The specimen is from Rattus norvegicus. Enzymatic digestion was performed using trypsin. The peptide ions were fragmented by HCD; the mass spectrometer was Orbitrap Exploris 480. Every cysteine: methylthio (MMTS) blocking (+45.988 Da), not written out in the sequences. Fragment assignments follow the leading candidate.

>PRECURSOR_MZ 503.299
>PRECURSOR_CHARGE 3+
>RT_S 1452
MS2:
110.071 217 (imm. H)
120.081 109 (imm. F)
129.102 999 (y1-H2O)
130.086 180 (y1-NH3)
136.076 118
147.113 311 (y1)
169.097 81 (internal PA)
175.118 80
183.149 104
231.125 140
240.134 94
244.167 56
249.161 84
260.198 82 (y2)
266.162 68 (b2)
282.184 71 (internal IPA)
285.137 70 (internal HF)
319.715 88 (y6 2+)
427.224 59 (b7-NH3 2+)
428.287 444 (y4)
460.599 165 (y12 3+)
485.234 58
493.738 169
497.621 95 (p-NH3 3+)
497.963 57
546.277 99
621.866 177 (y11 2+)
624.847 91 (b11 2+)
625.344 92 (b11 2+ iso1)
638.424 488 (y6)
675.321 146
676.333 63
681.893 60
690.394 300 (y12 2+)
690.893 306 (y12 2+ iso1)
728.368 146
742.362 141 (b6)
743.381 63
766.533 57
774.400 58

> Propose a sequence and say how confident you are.
KHFNSQKPIPAIK
Reliability: confident, 99%
Runners-up: n/a